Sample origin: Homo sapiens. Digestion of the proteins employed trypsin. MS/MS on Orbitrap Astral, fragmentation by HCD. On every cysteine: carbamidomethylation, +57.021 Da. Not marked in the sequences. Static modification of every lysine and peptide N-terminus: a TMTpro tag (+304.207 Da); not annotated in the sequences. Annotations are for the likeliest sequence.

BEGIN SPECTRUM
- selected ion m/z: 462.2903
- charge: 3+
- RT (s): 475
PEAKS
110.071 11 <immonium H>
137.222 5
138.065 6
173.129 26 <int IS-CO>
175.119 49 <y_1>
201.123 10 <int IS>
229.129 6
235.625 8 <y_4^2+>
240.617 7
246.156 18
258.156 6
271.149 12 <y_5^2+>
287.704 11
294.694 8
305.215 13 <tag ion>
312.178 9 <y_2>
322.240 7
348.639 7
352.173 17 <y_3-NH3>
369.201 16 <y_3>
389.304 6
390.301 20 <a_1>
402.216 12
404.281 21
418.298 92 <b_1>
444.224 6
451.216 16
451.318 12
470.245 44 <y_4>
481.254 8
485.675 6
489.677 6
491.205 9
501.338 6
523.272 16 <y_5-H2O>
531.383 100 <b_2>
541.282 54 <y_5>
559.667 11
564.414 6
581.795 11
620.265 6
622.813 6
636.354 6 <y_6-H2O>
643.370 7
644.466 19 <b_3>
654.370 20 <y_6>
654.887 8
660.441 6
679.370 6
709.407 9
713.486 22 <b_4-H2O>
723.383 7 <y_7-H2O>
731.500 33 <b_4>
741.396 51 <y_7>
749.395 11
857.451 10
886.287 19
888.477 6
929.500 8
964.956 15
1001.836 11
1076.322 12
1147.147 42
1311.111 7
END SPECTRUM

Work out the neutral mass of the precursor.
(m/z − 1.00728) × 3 = 1383.849 Da.

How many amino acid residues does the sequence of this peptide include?
10 residues.

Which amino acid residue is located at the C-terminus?
Arginine (R).

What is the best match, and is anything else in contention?
1. ILISLATGHR, probability 99%

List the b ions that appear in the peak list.
b1, b2, b3 and b4.